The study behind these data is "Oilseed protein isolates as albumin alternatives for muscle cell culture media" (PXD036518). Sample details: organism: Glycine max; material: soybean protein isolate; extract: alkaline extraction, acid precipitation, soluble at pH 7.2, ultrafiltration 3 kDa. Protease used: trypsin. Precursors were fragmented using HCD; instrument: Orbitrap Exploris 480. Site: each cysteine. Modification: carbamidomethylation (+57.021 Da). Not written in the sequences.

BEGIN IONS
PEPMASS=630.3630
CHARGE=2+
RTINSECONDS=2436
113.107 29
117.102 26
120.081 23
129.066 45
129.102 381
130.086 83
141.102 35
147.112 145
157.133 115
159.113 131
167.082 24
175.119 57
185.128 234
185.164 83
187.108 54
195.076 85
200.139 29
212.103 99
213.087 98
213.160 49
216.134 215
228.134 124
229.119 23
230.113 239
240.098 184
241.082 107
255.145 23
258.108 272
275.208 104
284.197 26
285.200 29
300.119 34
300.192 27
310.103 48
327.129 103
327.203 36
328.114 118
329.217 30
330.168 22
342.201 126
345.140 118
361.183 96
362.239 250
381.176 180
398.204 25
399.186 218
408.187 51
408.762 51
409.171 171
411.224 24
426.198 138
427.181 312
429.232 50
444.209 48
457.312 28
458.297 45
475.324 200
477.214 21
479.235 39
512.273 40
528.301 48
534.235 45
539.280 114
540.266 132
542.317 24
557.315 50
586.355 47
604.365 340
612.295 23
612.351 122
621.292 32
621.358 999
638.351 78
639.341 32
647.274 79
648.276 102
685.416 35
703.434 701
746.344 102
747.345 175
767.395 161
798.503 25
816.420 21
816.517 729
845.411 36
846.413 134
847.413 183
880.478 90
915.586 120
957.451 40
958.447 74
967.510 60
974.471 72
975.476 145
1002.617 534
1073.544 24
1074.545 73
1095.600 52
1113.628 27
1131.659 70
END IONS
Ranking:
1) QESVIVEISKK	99%
Theoretical neutral mass: 1258.7133 Da
Mass error: -1.4 ppm
Bond coverage: 10 of 10
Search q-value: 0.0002
Residues whose order the peaks leave open: none
Interpreted peaks: 129.10 is y1-H2O, 130.09 is y1-NH3, 147.11 is y1, 159.11 is SV-CO internal, 185.16 is VI-CO internal, 187.11 is SV internal, 213.16 is VI internal, 216.13 is SK internal, 229.12 is VE internal, 230.11 is a2, 240.10 is b2-H2O, 241.08 is b2-NH3, 258.11 is b2, 275.21 is y2, 300.19 is SVI internal, 327.13 is b3-H2O, 328.11 is b3-NH3, 329.22 is ISK internal, 330.17 is EIS internal, 342.20 is IVE internal, 345.14 is b3, 362.24 is y3, 408.76 is y7 2+, 426.20 is b4-H2O, 427.18 is b4-NH3, 429.23 is ESVI internal, 444.21 is b4, 457.31 is y4-H2O, 458.30 is y8 2+, 475.32 is y4, 539.28 is b5-H2O, 540.27 is b5-NH3, 557.32 is b10 2+, 586.36 is y5-H2O, 604.37 is y5, 621.36 is precursor-H2O 2+, 638.35 is b6-H2O, 703.43 is y6, 767.40 is b7-H2O, 798.50 is y7-H2O, 816.52 is y7, 880.48 is b8-H2O, 915.59 is y8, 967.51 is b9-H2O, 1002.62 is y9, 1095.60 is b10-H2O, 1131.66 is y10